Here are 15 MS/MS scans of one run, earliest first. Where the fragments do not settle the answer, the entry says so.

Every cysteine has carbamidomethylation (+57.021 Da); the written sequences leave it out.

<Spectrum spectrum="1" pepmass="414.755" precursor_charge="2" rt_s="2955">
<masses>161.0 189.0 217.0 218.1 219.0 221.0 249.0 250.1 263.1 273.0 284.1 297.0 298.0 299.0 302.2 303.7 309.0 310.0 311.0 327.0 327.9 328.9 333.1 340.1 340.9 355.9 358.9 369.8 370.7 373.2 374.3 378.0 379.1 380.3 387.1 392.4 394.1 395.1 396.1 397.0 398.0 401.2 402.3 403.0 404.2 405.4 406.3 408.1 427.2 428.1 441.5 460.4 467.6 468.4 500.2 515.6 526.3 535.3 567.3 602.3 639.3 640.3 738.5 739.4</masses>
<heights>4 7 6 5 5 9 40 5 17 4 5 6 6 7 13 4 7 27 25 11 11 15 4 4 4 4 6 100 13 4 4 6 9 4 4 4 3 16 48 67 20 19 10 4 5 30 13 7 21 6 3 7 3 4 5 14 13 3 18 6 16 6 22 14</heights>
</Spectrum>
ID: AAGGAVVLVA isolated at M+1 (99%)
Matched intensity: 19%
Fragment ions: 302.2 y3; 401.2 y4; 405.4 parent-H2O++; 427.2 b6; 428.1 b6 iso1; 500.2 y5; 526.3 b7; 639.3 b8; 640.3 b8 iso1; 738.5 b9

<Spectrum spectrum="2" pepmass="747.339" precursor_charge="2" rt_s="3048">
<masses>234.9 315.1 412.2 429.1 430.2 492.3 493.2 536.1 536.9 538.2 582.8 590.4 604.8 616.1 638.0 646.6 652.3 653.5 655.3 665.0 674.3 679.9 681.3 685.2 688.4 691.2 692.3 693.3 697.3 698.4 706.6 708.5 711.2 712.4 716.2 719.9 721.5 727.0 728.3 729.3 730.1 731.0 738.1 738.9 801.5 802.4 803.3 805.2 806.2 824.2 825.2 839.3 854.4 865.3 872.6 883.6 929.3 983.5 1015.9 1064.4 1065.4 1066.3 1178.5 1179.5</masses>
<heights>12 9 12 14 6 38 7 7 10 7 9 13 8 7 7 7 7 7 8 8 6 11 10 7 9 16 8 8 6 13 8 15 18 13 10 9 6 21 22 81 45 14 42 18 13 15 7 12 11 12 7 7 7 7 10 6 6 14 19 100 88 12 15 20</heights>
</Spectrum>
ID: SNLNPEWNEDFK isolated at M+1 (98%)
Matched intensity: 20%
Fragment ions: 315.1 b3; 412.2 b4-NH3; 429.1 b4; 652.3 y5; 655.3 b6; 738.1 parent-H2O++; 1064.4 y8; 1178.5 y9

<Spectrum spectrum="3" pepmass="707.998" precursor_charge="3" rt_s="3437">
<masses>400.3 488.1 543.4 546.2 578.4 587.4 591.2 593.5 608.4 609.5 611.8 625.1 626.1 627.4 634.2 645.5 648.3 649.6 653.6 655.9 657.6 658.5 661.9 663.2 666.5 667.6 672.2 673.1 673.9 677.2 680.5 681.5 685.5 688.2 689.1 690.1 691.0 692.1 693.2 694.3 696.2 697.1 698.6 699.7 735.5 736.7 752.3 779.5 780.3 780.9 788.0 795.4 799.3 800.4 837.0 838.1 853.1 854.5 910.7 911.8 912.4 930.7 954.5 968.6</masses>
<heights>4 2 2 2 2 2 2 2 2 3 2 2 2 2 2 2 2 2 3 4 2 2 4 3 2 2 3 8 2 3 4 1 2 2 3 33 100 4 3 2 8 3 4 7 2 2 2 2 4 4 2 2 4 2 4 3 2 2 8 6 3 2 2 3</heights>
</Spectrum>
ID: WDFISEEEGKTPDVPSER isolated at M+1 (90%)
Matched intensity: 7%
Fragment ions: 661.9 b11++; 799.3 y7; 800.4 y7 iso1; 837.0 y15++; 910.7 y16++

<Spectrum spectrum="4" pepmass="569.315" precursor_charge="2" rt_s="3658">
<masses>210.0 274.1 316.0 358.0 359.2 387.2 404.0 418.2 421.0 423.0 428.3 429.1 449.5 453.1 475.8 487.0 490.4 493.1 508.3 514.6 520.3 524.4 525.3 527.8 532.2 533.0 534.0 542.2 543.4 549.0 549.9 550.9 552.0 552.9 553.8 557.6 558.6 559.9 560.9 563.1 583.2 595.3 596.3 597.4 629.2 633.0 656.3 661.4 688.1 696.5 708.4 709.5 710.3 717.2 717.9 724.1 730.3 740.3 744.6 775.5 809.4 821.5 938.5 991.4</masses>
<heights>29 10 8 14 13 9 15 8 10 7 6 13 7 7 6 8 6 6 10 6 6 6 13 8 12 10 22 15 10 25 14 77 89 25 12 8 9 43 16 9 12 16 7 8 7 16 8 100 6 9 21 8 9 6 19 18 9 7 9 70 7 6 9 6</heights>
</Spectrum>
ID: GEEIISFITK isolated at M+1 (85%)
Matched intensity: 17%
Fragment ions: 316.0 b3; 429.1 b4; 475.8 y8++; 490.4 y4-H2O; 508.3 y4; 524.4 b5-H2O; 542.2 b5; 559.9 parent-H2O++; 595.3 y5; 596.3 y5 iso1; 629.2 b6; 708.4 y6; 709.5 y6 iso1; 821.5 y7

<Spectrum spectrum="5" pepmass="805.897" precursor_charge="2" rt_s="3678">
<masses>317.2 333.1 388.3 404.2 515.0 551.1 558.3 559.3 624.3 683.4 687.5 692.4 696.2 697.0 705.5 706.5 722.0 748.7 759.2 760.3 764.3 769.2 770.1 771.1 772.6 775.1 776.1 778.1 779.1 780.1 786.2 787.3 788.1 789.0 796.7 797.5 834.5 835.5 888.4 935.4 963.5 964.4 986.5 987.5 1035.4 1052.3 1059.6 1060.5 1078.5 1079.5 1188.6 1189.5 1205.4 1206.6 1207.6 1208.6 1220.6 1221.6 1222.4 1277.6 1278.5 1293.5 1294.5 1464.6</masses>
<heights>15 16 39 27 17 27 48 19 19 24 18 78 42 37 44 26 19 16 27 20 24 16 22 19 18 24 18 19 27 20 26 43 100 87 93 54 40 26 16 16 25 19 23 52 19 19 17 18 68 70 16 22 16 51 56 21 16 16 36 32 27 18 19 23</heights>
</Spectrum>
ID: AFNAQDEEFGIAGLK isolated at M+1 (99%)
Matched intensity: 42%
Fragment ions: 317.2 y3; 333.1 b3; 388.3 y4; 404.2 b4; 558.3 y6; 559.3 y6 iso1; 687.5 y7-H2O or y13-H2O++; 705.5 y7; 706.5 y7 iso1; 759.2 b7-NH3; 770.1 y14++; 796.7 parent-H2O++; 834.5 y8; 835.5 y8 iso1; 888.4 b8-NH3; 963.5 y9; 964.4 y9 iso1; 1035.4 b9-NH3; 1052.3 b9; 1060.5 y10-H2O; 1078.5 y10; 1188.6 y11-H2O; 1205.4 b11-NH3; 1206.6 y11; 1222.4 b11; 1277.6 y12; 1278.5 y12 iso1; 1293.5 b12

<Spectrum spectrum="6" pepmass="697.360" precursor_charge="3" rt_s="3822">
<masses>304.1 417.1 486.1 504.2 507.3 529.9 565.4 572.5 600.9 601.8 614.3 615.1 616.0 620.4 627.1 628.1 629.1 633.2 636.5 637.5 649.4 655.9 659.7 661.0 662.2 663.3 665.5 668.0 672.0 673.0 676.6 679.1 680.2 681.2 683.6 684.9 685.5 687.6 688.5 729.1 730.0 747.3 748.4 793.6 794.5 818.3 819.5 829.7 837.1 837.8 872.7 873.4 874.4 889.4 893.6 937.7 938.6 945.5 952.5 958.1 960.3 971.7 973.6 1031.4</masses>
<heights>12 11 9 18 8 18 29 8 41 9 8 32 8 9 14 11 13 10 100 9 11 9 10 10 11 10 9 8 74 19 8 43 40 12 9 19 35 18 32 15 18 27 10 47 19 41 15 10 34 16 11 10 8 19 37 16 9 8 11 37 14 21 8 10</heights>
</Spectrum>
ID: RFPTLQSDIAAAANESLER isolated at M+1 (99%)
Matched intensity: 50%
Fragment ions: 304.1 y2 or b2; 417.1 y3; 504.2 y4; 529.9 b9++; 565.4 b10++; 600.9 b11++; 633.2 y5; 636.5 b12++; 672.0 b13++; 729.1 b14++ or y14-H2O++; 747.3 y6; 748.4 y6 iso1; 793.6 b15++; 818.3 y7; 819.5 y7 iso1; 837.1 b16++; 889.4 y8; 893.6 y17++ or b17++; 945.5 b8; 958.1 b18++; 1031.4 y10

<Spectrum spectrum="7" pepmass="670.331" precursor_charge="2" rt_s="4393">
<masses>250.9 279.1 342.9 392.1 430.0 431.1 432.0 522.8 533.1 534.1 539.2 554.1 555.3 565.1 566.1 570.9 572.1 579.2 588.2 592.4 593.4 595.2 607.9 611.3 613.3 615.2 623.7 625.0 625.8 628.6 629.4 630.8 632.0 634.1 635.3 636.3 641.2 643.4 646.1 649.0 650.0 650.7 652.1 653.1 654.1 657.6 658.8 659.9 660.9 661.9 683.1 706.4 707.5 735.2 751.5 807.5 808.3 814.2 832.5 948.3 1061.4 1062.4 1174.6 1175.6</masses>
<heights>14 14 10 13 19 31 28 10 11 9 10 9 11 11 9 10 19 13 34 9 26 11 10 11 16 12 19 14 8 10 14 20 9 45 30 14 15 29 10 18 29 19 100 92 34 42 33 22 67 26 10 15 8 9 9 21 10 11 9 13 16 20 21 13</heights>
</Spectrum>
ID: EAANFTSQVIIM(+15.99) (25%)
Fragment ions: 279.1 y2; 392.1 y3; 533.1 b5; 634.1 b6; 660.9 parent-H2O++; 706.4 y6; 707.5 y6 iso1; 807.5 y7; 808.3 y7 iso1; 948.3 b9; 1061.4 b10; 1174.6 b11; 1175.6 b11 iso1

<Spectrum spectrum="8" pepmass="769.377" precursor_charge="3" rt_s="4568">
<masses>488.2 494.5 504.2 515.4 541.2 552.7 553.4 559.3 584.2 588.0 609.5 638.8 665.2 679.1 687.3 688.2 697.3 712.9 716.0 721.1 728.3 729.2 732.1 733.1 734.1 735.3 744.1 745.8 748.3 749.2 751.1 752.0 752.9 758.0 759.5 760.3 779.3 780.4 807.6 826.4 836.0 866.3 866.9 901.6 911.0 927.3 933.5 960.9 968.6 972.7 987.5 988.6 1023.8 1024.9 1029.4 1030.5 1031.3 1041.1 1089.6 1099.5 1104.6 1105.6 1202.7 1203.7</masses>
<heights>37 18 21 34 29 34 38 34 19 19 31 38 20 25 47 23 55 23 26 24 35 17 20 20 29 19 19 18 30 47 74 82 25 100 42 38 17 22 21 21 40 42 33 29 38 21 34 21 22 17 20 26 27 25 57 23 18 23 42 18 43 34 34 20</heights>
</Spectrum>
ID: FLTPNEEGVSMAPLALMNQDK isolated at M+1 (85%)
Matched intensity: 21%
Fragment ions: 504.2 y4; 515.4 y9++; 638.8 b12++; 687.3 b13++; 744.1 b14++; 748.3 y6; 779.3 b15++; 836.0 b16++; 866.9 y16++; 901.6 b17++; 972.7 y18++; 987.5 b9; 1029.4 y9; 1030.5 y9 iso1

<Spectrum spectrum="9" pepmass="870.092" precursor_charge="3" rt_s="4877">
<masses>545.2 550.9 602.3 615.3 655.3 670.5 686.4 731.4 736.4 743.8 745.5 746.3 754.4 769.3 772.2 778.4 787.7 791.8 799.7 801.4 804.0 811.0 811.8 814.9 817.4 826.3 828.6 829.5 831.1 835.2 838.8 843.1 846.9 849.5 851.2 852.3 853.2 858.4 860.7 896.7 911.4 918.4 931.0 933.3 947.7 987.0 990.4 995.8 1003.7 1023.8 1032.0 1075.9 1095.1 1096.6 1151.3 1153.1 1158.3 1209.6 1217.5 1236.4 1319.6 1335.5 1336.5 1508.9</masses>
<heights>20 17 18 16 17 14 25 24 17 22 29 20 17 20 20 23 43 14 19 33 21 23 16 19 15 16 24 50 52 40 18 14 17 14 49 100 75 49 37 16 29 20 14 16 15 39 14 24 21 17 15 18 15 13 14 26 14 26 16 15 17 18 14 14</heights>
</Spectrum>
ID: ELIDM(+15.99)YSGPDVVTAIQQEGELQR isolated at M+1 (90%)
Matched intensity: 21%
Fragment ions: 545.2 y4; 550.9 y9++; 602.3 y5; 686.4 y12++; 731.4 y6; 745.5 b14-H2O++; 754.4 b14++; 811.0 b15++; 995.8 y18++; 1003.7 b18++; 1032.0 b19++; 1096.6 b20++; 1153.1 b21++; 1236.4 b11; 1335.5 b12; 1336.5 b12 iso1

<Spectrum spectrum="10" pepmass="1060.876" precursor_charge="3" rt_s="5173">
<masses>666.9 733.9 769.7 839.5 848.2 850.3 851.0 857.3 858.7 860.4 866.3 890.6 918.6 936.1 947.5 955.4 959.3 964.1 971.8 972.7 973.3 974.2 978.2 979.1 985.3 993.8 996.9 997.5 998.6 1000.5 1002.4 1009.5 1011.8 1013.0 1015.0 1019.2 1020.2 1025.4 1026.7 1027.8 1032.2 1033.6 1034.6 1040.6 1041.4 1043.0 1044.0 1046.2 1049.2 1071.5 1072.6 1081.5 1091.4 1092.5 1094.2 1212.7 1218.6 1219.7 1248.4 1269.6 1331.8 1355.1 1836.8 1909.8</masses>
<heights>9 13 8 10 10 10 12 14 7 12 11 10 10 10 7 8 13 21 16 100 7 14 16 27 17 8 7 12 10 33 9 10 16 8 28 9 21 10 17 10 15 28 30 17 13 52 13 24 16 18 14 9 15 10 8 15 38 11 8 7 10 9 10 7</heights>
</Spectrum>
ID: VETQINAQLTDSYNGLTIFAPTDAAIDGLK isolated at M+1 (85%)
Matched intensity: 31%
Fragment ions: 858.7 y17++; 866.3 b8-H2O; 972.7 b18-H2O++; 997.5 b9; 1000.5 y10; 1046.2 b19-H2O++; 1071.5 y11; 1072.6 y11 iso1; 1081.5 b10-NH3 or b20-H2O++; 1212.7 y23++; 1218.6 y12; 1219.7 y12 iso1; 1248.4 y24++; 1331.8 y13

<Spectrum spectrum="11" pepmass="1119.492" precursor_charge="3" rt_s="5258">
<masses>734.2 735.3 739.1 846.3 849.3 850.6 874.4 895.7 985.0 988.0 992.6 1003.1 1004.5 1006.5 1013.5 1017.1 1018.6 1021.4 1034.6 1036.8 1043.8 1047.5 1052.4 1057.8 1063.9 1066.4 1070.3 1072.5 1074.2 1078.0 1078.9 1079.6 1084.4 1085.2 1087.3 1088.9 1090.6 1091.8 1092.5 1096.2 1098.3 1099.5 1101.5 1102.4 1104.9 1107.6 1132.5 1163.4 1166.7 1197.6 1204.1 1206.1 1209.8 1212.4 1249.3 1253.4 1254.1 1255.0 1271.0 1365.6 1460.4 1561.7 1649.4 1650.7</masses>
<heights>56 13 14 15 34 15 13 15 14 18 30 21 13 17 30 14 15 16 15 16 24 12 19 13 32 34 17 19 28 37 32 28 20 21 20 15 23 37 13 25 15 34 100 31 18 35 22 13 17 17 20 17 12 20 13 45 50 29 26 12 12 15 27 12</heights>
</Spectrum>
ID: NPEDPDAYYNWALVLQESADN(+0.98)VDPNSDSSK isolated at M+2 (40%); alternatively NPEDPDAYYNWALVLQ(+0.98)ESADNVDPNSDSSK isolated at M+2 (10%)
Fragment ions, taking the likeliest candidate: 734.2 y7; 735.3 y7 iso1; 739.1 b7; 849.3 y8; 1088.9 b19++ or y20++; 1204.1 b21++; 1249.3 y12; 1253.4 b22++; 1365.6 b11; 1460.4 b26++

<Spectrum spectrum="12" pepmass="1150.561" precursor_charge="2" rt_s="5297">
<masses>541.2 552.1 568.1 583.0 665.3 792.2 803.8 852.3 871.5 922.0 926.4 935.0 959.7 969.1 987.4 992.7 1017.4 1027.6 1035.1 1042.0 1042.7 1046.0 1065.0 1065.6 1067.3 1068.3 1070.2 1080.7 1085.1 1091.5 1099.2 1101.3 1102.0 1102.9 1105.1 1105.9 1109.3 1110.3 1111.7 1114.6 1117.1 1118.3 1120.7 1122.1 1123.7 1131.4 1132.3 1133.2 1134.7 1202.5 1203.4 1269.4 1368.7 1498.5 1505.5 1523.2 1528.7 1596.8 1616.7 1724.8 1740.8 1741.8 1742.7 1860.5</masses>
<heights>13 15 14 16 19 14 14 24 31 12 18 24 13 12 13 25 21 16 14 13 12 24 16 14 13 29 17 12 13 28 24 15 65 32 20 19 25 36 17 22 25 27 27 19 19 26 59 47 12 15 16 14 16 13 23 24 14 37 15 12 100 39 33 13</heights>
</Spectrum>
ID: EMGLQPDVNLYNFLISTCGK isolated at M+1 (55%)
Fragment ions: 541.2 b5-H2O; 552.1 y5; 665.3 y6; 852.3 b8-H2O; 935.0 y16++; 1202.5 y10; 1528.7 y13; 1616.7 b14-H2O; 1740.8 y15; 1741.8 y15 iso1

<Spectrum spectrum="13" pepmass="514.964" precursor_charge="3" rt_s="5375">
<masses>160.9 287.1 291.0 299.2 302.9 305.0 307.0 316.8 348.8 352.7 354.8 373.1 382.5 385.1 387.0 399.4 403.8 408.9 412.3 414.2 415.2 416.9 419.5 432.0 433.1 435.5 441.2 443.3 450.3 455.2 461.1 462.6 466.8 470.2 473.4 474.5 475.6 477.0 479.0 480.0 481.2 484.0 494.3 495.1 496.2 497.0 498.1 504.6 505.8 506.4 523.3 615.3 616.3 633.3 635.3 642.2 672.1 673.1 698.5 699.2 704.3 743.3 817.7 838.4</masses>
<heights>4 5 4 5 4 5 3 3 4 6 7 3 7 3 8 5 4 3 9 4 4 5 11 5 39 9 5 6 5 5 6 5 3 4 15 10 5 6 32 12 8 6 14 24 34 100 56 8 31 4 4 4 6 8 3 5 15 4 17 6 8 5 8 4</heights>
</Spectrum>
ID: GAALNAVQIAEMLLK isolated at M+1 (99%)
Matched intensity: 12%
Fragment ions: 419.5 b9++; 473.4 y8++; 633.3 y5; 672.1 y12++; 698.5 b14++ or y13-H2O++; 704.3 y6; 838.4 b9

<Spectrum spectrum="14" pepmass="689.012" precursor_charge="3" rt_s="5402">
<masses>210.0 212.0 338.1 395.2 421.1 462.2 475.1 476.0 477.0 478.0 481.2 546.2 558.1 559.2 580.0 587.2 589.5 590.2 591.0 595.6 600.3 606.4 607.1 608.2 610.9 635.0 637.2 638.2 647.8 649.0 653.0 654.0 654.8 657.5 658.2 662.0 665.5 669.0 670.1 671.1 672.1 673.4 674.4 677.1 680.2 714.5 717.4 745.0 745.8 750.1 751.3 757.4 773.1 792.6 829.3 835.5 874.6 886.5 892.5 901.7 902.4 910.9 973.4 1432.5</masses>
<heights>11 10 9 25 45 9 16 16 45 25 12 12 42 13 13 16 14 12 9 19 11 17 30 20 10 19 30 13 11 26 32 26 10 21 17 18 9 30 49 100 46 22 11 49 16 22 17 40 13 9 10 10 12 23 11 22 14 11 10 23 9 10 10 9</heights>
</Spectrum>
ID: DFVNGAIGAFVSGATVYGYR isolated at M+1 (99%)
Matched intensity: 21%
Fragment ions: 338.1 y2; 395.2 y3; 546.2 b11++; 558.1 y4; 559.2 y4 iso1; 590.2 b12++; 657.5 y5; 717.4 b7; 745.0 b16-H2O++; 757.4 b8-NH3 or y15-H2O++; 829.3 y7; 835.5 b17++; 886.5 y8; 901.7 y18++; 973.4 y9

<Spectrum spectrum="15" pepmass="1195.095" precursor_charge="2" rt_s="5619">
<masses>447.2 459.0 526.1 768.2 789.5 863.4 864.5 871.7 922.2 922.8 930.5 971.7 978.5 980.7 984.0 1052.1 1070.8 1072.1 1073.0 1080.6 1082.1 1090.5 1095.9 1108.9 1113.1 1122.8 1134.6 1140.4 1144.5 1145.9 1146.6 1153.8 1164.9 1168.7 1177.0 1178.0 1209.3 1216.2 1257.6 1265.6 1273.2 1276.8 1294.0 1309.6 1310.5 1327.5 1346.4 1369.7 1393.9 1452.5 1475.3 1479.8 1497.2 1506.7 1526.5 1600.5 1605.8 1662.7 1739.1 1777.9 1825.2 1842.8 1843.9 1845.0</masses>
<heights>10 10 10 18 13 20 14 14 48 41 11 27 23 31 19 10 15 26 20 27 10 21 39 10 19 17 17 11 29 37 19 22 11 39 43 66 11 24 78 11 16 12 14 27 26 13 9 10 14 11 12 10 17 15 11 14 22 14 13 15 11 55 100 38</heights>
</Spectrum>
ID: FEAVVPFM(+15.99)GESVTDGTLANFLK isolated at M+1 (70%)
Fragment ions: 447.2 b4; 863.4 y8; 864.5 y8 iso1; 922.2 y17++; 971.7 y18++; 978.5 y9; 1265.6 y12; 1309.6 b12; 1310.5 b12 iso1; 1842.8 y17

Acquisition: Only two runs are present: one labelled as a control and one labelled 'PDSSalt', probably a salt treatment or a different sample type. Digestion of the proteins employed trypsin. Spectra were acquired by CID fragmentation. Fragment m/z values are accurate only to about 0.5.